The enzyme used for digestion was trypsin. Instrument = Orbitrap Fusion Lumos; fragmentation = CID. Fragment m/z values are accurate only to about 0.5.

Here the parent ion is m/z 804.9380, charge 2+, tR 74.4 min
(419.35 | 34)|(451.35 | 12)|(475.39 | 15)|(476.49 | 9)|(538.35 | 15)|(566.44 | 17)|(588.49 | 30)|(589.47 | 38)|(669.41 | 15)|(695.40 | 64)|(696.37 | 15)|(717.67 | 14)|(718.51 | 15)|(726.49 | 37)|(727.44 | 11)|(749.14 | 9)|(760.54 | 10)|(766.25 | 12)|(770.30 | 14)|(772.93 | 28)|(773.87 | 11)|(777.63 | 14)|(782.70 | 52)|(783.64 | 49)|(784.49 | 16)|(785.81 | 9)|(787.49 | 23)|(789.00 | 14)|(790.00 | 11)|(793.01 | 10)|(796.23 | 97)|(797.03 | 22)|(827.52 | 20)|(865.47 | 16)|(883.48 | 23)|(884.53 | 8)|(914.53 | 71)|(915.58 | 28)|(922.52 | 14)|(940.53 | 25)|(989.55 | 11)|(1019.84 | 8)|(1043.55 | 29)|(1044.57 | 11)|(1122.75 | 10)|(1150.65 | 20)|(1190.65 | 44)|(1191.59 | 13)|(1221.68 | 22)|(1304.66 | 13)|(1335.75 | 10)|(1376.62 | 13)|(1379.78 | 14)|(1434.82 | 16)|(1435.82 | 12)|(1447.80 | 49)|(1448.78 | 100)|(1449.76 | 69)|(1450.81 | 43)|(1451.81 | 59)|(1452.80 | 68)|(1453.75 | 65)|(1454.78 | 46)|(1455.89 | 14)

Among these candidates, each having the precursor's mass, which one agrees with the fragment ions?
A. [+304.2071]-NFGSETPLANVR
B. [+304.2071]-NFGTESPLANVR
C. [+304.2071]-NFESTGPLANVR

The answer is C.

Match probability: 0.99
Assigned peaks: b1 = 419.35, a2 = 538.35, b2 = 566.44, y6 = 669.41, b3 = 695.40, b3 isotope = 696.37, y7 = 726.49, y7 isotope = 727.44, precursor-H2O++ = 796.23, y8 = 827.52, b5-H2O = 865.47, b5 = 883.48, b5 isotope = 884.53, y9 = 914.53, y9 isotope = 915.58, b6-H2O = 922.52, b6 = 940.53, y10 = 1043.55, y10 isotope = 1044.57, b8 = 1150.65, y11 = 1190.65, y11 isotope = 1191.59, b9 = 1221.68, b10 = 1335.75, b11 = 1434.82, b11 isotope = 1435.82